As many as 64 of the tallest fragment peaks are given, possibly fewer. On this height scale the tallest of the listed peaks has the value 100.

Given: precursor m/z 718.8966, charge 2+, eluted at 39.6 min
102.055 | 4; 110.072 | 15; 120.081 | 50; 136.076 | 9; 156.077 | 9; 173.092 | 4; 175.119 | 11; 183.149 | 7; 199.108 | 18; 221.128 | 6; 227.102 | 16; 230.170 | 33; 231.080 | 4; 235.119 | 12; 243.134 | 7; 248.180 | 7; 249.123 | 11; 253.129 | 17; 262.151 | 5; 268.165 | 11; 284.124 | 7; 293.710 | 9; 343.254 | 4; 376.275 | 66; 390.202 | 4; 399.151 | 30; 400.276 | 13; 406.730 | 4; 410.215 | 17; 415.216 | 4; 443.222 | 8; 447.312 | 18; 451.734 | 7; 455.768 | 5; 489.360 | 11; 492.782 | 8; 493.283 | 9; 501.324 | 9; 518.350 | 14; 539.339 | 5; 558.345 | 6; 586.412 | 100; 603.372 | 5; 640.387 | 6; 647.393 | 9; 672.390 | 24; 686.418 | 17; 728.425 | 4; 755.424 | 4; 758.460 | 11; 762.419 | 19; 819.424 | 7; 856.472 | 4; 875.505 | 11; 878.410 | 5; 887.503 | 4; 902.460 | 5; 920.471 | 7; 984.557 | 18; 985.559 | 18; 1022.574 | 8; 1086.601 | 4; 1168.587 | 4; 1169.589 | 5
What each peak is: 376.275 y1 +K(+229.16), 447.312 y2 +A, 518.350 y3 +A, 647.393 y4 +E, 762.419 y5 +D, 875.505 y6 +L, 1022.574 y7 +F, 173.092 b2 +AT, 415.216 b4 +LE, 501.324 y3-NH3, 268.165 b3-H2O, 390.202 int LEF, 102.055 imm E, 120.081 imm F, 230.170 cleaved tag
Best hit: ATLEFLDEAAK(+229.16) (confident, 99%)
Monoisotopic mass: 1435.7762 Da
Matched intensity: 32%
Backbone bonds with an ion: 8 of 10
Neutral mass: 1435.779 Da
Order not shown by the fragments: A1-T2, L3-E4

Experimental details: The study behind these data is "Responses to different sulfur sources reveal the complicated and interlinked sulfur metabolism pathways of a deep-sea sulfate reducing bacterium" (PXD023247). Organism(s): Oceanidesulfovibrio marinus. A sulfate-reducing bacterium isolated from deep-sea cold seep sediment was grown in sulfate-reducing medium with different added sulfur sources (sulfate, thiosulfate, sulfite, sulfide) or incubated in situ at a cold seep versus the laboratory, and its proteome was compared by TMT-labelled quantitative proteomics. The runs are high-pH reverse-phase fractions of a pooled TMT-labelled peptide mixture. Sample conditions: run type: fraction series; strain: CS1; material: cells. The sample was digested using trypsin. The spectra come from Q Exactive Plus, and fragmentation was by HCD.